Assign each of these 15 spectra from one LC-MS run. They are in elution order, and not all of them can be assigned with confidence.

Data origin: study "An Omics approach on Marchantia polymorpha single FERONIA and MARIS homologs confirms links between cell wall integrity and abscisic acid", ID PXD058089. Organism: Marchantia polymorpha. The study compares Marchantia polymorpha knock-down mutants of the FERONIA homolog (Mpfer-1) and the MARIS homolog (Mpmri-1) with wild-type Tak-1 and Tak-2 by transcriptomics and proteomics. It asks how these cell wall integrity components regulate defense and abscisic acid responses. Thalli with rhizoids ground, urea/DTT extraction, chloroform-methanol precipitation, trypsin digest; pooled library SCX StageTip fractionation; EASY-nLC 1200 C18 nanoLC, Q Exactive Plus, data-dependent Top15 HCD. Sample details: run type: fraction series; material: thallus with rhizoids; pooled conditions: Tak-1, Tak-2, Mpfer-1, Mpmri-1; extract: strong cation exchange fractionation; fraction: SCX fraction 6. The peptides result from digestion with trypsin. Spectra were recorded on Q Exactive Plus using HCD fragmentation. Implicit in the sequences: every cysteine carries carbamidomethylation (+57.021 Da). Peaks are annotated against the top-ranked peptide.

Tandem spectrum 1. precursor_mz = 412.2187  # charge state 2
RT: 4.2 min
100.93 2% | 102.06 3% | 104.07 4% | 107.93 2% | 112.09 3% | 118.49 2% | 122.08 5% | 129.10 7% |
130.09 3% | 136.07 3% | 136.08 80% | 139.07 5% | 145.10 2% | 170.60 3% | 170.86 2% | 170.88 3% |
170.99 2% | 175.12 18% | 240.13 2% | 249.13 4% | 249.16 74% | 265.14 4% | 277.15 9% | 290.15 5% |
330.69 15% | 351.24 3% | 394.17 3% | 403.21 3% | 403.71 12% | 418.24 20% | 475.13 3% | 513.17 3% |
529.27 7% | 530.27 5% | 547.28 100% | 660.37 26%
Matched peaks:
175.12: y1 +R
290.15: y2 +D
547.28: y5 +LGS
277.15: b2 +LY
529.27: y5-H2O
530.27: y5-NH3
265.14: y5-H2O++
249.16: a2
403.21: precursor-H2O++
403.71: precursor-NH3++
112.09: immonium R-NH3
136.08: immonium Y
Candidate sequences:
- LYLGSDR (confidence 0.35)

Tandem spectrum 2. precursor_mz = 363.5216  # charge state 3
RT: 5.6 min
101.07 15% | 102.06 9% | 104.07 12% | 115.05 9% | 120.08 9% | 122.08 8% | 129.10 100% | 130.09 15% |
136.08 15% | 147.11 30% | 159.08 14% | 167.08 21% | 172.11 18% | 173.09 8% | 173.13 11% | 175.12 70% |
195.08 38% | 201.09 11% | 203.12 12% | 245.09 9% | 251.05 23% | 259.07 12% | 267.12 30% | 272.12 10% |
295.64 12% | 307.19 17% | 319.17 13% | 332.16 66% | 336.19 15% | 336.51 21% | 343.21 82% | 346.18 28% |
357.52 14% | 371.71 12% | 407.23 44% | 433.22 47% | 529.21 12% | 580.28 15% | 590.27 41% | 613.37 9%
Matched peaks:
175.12: y1 +R
343.21: y3 +PA
172.11: y3++
613.37: y6 +AAK
307.19: y6++
371.71: y7++ +E
407.23: y8++ +A
259.07: b2-NH3
529.21: b5-H2O
101.07: a1
357.52: precursor-H2O+++
272.12: int(AEA)
102.06: immonium E
Candidate sequences:
- QM[Oxidation]AEAAKPAR (confidence 0.99)

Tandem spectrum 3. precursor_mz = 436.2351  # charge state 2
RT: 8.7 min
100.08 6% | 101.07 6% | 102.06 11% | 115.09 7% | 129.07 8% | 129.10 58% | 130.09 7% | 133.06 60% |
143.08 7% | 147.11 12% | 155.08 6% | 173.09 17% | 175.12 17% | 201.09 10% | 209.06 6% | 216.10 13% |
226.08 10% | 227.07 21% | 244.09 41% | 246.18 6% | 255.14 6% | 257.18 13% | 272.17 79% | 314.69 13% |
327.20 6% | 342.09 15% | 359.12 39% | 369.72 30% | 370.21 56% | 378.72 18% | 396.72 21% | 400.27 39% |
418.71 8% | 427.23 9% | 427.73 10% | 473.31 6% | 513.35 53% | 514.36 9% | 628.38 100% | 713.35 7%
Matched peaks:
175.12: y1 +R
272.17: y2 +P
400.27: y3 +K
513.35: y4 +L
257.18: y4++
628.38: y5 +D
314.69: y5++
378.72: y6++ +Q
244.09: b2 +DQ
359.12: b3 +D
255.14: y2-NH3
369.72: y6-H2O++
370.21: y6-NH3++
226.08: b2-H2O
227.07: b2-NH3
342.09: b3-NH3
216.10: a2
427.23: precursor-H2O++
427.73: precursor-NH3++
101.07: immonium Q
Candidate sequences:
- DQDLKPR (confidence 0.99)

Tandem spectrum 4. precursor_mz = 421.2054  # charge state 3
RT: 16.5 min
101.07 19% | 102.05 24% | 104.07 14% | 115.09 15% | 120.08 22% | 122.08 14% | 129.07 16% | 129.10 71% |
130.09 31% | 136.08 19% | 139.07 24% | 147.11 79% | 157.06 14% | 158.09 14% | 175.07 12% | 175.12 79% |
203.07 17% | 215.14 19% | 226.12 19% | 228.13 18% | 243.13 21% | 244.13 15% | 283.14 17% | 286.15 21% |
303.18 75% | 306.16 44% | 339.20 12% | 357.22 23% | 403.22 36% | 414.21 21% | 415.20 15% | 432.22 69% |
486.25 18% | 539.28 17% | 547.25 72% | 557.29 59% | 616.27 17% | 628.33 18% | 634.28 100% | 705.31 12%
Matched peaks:
175.12: y1 +R
303.18: y2 +Q
432.22: y3 +E
547.25: y4 +D
634.28: y5 +S
705.31: y6 +A
244.13: b2 +DK
486.25: b4 +LE
557.29: b5 +A
628.33: b6 +A
158.09: y1-NH3
286.15: y2-NH3
414.21: y3-H2O
616.27: y5-H2O
226.12: b2-H2O
339.20: b3-H2O
539.28: b5-H2O
415.20: precursor-H2O+++
175.07: int(SD-CO)
203.07: int(SD)
215.14: int(LE-CO)
243.13: int(LE)
101.07: immonium Q
102.05: immonium E
Candidate sequences:
- DKLEAASDEQR (confidence 0.99)

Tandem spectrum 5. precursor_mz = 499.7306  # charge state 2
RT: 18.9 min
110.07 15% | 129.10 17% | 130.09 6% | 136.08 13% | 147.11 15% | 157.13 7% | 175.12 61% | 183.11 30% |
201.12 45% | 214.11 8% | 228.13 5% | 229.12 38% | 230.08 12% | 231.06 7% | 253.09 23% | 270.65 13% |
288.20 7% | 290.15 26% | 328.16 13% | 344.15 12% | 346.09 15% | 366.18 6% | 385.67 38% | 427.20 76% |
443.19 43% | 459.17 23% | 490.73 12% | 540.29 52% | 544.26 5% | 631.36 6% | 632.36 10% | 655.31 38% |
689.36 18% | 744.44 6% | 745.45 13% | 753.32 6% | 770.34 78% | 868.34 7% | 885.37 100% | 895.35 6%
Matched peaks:
175.12: y1 +R
290.15: y2 +D
427.20: y3 +H
540.29: y4 +I
270.65: y4++
655.31: y5 +D
328.16: y5++
770.34: y6 +D
385.67: y6++
885.37: y7 +D
443.19: y7++
229.12: b2 +LD
344.15: b3 +D
459.17: b4 +D
753.32: y6-NH3
868.34: y7-NH3
201.12: a2
490.73: precursor-H2O++
231.06: int(DD)
253.09: int(HD)
346.09: int(DDD)
366.18: int(DIH)
110.07: immonium H
Candidate sequences:
- LDDDIHDR (confidence 0.99)

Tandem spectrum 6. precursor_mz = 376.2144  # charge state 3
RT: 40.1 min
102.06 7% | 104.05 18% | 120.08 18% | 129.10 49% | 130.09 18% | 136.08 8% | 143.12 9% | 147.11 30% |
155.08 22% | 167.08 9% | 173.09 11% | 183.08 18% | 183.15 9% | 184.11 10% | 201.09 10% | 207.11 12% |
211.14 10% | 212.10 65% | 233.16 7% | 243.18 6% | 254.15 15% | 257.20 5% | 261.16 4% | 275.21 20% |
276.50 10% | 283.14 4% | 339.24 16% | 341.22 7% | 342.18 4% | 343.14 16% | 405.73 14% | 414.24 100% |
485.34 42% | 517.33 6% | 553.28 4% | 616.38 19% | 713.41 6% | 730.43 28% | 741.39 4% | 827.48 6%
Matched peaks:
147.11: y1 +K
275.21: y2 +K
485.34: y4 +PI
243.18: y4++
616.38: y5 +M
730.43: y6 +N
827.48: y7 +P
414.24: y7++
276.50: y7+++
201.09: b2 +EA
129.10: y1-H2O
130.09: y1-NH3
257.20: y2-H2O
713.41: y6-NH3
405.73: y7-NH3++
183.08: b2-H2O
102.06: a1
173.09: a2
183.15: int(PI-CO)
184.11: int(PN-CO)
211.14: int(PI)
212.10: int(PN)
339.24: int(PIK)
342.18: int(MPI)
343.14: int(PNM)
553.28: int(PNMPI)
104.05: immonium M
Candidate sequences:
- EAVPNMPIKK (confidence 0.99)

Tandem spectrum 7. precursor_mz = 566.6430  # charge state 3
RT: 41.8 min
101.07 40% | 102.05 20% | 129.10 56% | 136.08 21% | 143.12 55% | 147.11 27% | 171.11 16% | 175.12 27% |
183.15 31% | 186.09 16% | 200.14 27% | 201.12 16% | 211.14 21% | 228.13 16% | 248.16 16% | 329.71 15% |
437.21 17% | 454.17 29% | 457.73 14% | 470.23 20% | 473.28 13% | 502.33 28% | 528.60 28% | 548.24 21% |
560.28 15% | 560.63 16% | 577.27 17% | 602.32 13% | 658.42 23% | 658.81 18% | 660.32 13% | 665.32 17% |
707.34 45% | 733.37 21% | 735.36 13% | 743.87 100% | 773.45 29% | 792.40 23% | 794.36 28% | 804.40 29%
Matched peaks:
147.11: y1 +K
502.33: y4 +VQK
658.42: y6 +GV
329.71: y6++
773.45: y7 +D
129.10: y1-H2O
665.32: b7-H2O
794.36: b8-H2O
102.05: a1
560.63: precursor-H2O+++
101.07: immonium Q
Candidate sequences:
- EGPDKGVELDGVVQKK (confidence 0.90)

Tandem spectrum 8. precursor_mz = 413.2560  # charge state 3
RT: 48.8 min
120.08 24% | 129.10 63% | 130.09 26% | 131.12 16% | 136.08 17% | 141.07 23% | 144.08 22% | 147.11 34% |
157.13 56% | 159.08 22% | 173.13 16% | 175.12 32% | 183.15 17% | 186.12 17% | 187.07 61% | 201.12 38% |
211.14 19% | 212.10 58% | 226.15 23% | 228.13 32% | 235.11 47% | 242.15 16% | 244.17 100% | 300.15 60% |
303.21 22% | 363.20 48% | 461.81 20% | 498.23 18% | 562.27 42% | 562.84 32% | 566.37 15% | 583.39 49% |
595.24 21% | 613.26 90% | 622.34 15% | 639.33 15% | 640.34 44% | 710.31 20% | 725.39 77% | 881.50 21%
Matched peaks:
147.11: y1 +K
244.17: y2 +P
461.81: y9++
562.84: y11++ +SD
201.12: b2 +LS
129.10: y1-H2O
130.09: y1-NH3
226.15: y2-H2O
173.13: a2
Candidate sequences:
- LSDLGAKPIVPK (confidence 0.90)

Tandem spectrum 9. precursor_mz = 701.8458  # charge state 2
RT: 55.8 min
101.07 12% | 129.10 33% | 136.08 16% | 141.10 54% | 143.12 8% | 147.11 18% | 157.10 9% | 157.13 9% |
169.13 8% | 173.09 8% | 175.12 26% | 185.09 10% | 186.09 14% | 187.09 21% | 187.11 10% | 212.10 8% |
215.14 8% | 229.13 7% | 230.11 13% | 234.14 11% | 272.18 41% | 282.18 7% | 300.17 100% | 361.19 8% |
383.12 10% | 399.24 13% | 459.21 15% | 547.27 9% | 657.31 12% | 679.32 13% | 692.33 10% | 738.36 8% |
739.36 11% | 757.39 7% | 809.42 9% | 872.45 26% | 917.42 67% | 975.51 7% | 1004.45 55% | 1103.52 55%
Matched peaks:
147.11: y1 +K
547.27: y5
917.42: y9
459.21: y9++
1004.45: y10 +S
1103.52: y11 +V
300.17: b2 +LW
399.24: b3 +V
129.10: y1-H2O
272.18: a2
157.10: int(SP-CO)
185.09: int(SP)
187.11: int(VS)
Candidate sequences:
- LWVSPGSEAAEEK (confidence 0.90)

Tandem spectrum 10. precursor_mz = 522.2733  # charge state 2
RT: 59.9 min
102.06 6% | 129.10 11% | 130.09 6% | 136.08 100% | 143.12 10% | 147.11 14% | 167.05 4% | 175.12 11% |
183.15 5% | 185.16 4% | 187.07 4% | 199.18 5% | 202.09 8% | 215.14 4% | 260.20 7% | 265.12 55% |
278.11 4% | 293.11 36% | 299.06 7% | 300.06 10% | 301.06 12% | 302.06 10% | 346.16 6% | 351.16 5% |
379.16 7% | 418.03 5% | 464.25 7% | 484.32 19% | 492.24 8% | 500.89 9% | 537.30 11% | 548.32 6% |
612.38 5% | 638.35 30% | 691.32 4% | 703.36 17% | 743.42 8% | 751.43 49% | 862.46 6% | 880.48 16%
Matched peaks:
147.11: y1 +K
260.20: y2 +I
537.30: y5 +GGY
638.35: y6 +T
751.43: y7 +L
880.48: y8 +E
293.11: b2 +YE
129.10: y1-H2O
130.09: y1-NH3
862.46: y8-H2O
265.12: a2
215.14: int(LT)
278.11: int(GGY)
379.16: int(TGGY)
102.06: immonium E
136.08: immonium Y
Candidate sequences:
- YELTGGYIK (confidence 0.99)

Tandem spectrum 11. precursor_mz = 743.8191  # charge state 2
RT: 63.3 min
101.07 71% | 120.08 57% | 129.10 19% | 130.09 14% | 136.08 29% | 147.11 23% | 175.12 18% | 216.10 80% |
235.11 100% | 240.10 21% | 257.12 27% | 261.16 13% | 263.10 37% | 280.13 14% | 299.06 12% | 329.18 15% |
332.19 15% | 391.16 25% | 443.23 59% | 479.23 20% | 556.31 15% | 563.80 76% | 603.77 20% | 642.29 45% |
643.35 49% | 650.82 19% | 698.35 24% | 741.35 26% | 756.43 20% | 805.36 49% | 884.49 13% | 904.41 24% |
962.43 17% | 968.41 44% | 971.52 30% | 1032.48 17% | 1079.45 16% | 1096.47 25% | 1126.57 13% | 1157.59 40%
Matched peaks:
147.11: y1 +K
332.19: y3 +NA
479.23: y4 +M[Oxidation]
642.29: y5 +Y
805.36: y6 +Y
968.41: y7 +Y
1096.47: y8 +Q
263.10: b2 +DF
391.16: b3 +Q
129.10: y1-H2O
130.09: y1-NH3
741.35: y6-CH4SO
1032.48: y8-CH4SO
1079.45: y8-NH3
235.11: a2
101.07: immonium Q
120.08: immonium F
136.08: immonium Y
Candidate sequences:
- DFQQYYYM[Oxidation]NAK (confidence 0.99)

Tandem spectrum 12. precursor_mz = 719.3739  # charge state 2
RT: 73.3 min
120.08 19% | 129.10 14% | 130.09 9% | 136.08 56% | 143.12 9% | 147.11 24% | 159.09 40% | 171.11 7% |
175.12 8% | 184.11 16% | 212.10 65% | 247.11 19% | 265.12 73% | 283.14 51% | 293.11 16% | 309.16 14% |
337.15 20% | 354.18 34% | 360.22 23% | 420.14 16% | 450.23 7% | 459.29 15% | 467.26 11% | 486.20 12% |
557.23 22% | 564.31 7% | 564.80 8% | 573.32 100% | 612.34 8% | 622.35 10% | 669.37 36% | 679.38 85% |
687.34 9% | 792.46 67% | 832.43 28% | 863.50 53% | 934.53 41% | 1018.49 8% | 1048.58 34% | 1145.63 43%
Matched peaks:
147.11: y1 +K
360.22: y3 +NV
459.29: y4 +V
622.35: y5 +Y
679.38: y6 +G
792.46: y7 +L
863.50: y8 +A
934.53: y9 +A
1048.58: y10 +N
1145.63: y11 +P
573.32: y11++
293.11: b2 +EY
129.10: y1-H2O
130.09: y1-NH3
564.80: y11-NH3++
486.20: b4-H2O
557.23: b5-H2O
265.12: a2
143.12: int(LG-CO)
171.11: int(LG)
184.11: int(PN-CO)
212.10: int(PN)
283.14: int(PNA)
354.18: int(PNAA)
467.26: int(PNAAL)
136.08: immonium Y
Candidate sequences:
- EYPNAALGYVNVK (confidence 0.99)

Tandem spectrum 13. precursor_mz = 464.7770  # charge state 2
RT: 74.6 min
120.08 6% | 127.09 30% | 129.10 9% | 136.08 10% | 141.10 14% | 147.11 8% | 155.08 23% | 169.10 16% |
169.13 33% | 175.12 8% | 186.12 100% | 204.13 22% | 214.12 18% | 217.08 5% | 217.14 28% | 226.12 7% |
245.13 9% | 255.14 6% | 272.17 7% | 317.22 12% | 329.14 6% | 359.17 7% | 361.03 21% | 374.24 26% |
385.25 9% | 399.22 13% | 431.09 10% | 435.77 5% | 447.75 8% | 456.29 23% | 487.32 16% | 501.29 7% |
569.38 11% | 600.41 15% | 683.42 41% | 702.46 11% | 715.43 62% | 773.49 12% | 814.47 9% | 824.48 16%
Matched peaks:
147.11: y1 +K
204.13: y2 +G
317.22: y3 +L
374.24: y4 +G
487.32: y5 +L
600.41: y6 +L
715.43: y7 +D
214.12: b2 +NV
329.14: b3 +D
129.10: y1-H2O
186.12: a2
399.22: int(DLLG)
Candidate sequences:
- NVDLLGLGK (confidence 0.99)

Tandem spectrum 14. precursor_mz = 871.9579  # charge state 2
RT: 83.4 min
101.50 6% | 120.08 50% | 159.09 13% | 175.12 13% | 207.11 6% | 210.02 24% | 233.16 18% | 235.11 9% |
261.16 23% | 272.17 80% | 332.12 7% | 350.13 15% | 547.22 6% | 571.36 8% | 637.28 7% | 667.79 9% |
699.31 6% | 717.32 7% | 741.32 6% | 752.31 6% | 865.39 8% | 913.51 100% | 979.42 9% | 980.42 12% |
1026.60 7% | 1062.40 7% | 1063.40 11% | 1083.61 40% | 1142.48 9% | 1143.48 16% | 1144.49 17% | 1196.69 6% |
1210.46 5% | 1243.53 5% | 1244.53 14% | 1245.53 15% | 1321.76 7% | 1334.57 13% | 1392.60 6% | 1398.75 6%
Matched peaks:
175.12: y1 +R
571.36: y5
913.51: y9
1026.60: y10 +L
1083.61: y11 +G
1196.69: y12 +I
1398.75: y14 +SD
547.22: b5
717.32: b7 +IG
699.31: b7-H2O
159.09: immonium W
Candidate sequences:
- ASWSDIGLPSGTPVTVR (confidence 0.90)

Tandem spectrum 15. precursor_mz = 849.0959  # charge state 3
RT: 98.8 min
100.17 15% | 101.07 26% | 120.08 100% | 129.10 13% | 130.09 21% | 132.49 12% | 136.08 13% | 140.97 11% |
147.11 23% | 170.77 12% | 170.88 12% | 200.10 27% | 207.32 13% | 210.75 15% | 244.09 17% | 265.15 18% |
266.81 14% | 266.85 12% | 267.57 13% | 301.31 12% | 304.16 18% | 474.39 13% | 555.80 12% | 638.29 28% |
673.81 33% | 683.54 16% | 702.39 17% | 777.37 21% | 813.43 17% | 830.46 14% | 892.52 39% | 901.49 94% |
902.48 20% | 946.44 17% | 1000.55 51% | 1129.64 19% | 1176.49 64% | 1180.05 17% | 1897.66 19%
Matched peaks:
147.11: y1 +K
702.39: y6
830.46: y7 +Q
901.49: y8 +A
1000.55: y9 +V
304.16: b3 +FGV
946.44: b9
1176.49: b11 +DD
129.10: y1-H2O
130.09: y1-NH3
813.43: y7-NH3
555.80: y10-H2O++
200.10: int(AQ)
101.07: immonium Q
120.08: immonium F
Candidate sequences:
- FGVVDEEGLDDVAAQVAQLDDLVK (confidence 0.90)